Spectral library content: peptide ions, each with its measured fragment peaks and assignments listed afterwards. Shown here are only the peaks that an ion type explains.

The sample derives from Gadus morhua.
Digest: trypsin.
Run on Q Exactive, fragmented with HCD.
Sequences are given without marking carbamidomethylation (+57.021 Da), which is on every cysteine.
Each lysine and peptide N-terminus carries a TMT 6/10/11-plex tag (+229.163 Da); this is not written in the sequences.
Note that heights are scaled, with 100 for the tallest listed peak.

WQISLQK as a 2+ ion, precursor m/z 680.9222
159.092 (9.3%) <W immonium>, 230.170 (100.0%) <cleaved tag>, 376.275 (38.3%) <y1>
388.254 (7.2%) <a1>, 416.249 (15.8%) <b1>, 487.308 (3.4%) <y2-NH3>
504.334 (12.6%) <y2>, 516.313 (3.8%) <a2>, 544.308 (23.9%) <b2>
617.418 (7.1%) <y3>, 629.399 (4.0%) <a3>, 657.393 (9.4%) <b3>
704.451 (21.3%) <y4>, 744.424 (9.4%) <b4>, 817.535 (11.9%) <y5>
839.499 (2.6%) <b5-H2O>, 857.509 (4.5%) <b5>, 928.565 (3.5%) <y6-NH3>
945.594 (10.5%) <y6>, 985.568 (5.9%) <b6>
ID confidence: almost certain

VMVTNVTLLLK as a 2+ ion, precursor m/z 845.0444
230.170 (100.0%) <cleaved tag>, 301.244 (12.8%) <a1>, 329.238 (26.0%) <b1>
376.275 (48.6%) <y1>, 460.279 (23.6%) <b2>, 489.360 (18.0%) <y2>
531.353 (5.0%) <a3>, 559.348 (16.3%) <b3>, 602.444 (14.3%) <y3>
642.384 (3.6%) <b4-H2O>, 660.394 (6.1%) <b4>, 715.529 (6.1%) <y4>
774.439 (15.3%) <b5>, 816.576 (11.9%) <y5>, 873.507 (10.3%) <b6>
956.542 (3.4%) <b7-H2O>, 974.554 (9.7%) <b7>, 1029.689 (4.5%) <y7>
1069.626 (3.6%) <b8-H2O>, 1087.639 (5.6%) <b8>, 1130.735 (6.9%) <y8>
1200.722 (5.6%) <b9>, 1229.802 (3.6%) <y9>, 1360.845 (4.8%) <y10>
ID confidence: almost certain

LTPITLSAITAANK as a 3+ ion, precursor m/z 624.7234
145.097 (6.6%) <internal-TA-CO>, 173.092 (8.4%) <internal-TA>, 183.113 (12.0%) <internal-LS-H2O>
187.144 (10.5%) <internal-IT-CO>, 197.128 (9.5%) <internal-IT-H2O>, 201.123 (3.1%) <internal-LS>
215.139 (11.8%) <internal-IT>, 230.170 (55.8%) <cleaved tag>, 268.165 (6.5%) <internal-AIT-H2O>
284.160 (49.3%) <internal-TLS-H2O>, 286.176 (4.8%) <internal-AIT>, 302.171 (2.9%) <internal-TLS>
315.259 (2.7%) <a1>, 343.254 (11.6%) <b1>, 376.275 (41.2%) <y1>
444.302 (40.9%) <b2>, 473.292 (8.1%) <y2-NH3>, 490.319 (62.1%) <y2>
523.345 (3.8%) <b3-H2O>, 543.346 (2.7%) <y3-H2O>, 544.330 (6.3%) <y3-NH3>
561.356 (92.3%) <y3>, 615.366 (4.3%) <y4-NH3>, 626.445 (9.3%) <a4>
632.393 (52.6%) <y4>, 654.439 (100.0%) <b4>, 715.430 (2.7%) <y5-H2O>
716.413 (5.6%) <y5-NH3>, 727.491 (4.5%) <a5>, 733.441 (68.7%) <y5>
737.476 (43.0%) <b5-H2O>, 755.487 (79.8%) <b5>, 840.575 (3.8%) <a6>
846.524 (13.4%) <y6>, 850.560 (4.9%) <b6-H2O>, 868.570 (20.2%) <b6>
917.554 (2.8%) <y7>, 937.592 (27.8%) <b7-H2O>, 955.603 (21.4%) <b7>
998.643 (2.6%) <a8>, 1004.593 (3.7%) <y8>, 1008.629 (13.9%) <b8-H2O>
1026.640 (25.1%) <b8>
ID confidence: almost certain

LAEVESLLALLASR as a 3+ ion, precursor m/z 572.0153
157.133 (11.6%) <internal-LA-CO>, 158.092 (8.8%) <y1-NH3>, 159.076 (2.8%) <internal-AS>
173.128 (7.8%) <internal-SL-CO>, 175.119 (25.9%) <y1>, 185.128 (16.5%) <internal-LA>
199.180 (7.0%) <internal-LL-CO>, 201.123 (3.6%) <internal-SL>, 227.175 (6.0%) <internal-LL>
230.170 (36.3%) <cleaved tag>, 245.124 (14.7%) <y2-NH3>, 262.151 (14.1%) <y2>
298.212 (14.9%) <internal-LLA>, 315.259 (5.0%) <a1>, 316.161 (11.2%) <y3-NH3>
333.187 (31.6%) <y3>, 343.254 (13.5%) <b1>, 369.249 (3.3%) <internal-ALLA>
385.244 (2.8%) <internal-SLLA>, 414.291 (14.0%) <b2>, 446.271 (52.3%) <y4>
515.339 (6.6%) <a3>, 542.330 (5.3%) <y5-NH3>, 543.333 (92.1%) <b3>
559.356 (62.2%) <y5>, 612.382 (4.4%) <y6-H2O>, 614.407 (3.5%) <a4>
624.391 (3.9%) <b4-H2O>, 630.393 (100.0%) <y6>, 642.402 (59.8%) <b4>
743.478 (65.0%) <y7>, 771.444 (64.4%) <b5>, 830.482 (6.7%) <a6>
840.466 (89.9%) <b6-H2O>, 856.562 (9.0%) <y8>, 858.476 (82.1%) <b6>
943.590 (10.2%) <y9>, 953.549 (20.6%) <b7-H2O>, 971.559 (29.3%) <b7>
1084.644 (4.8%) <b8>, 1155.684 (3.9%) <b9>
ID confidence: almost certain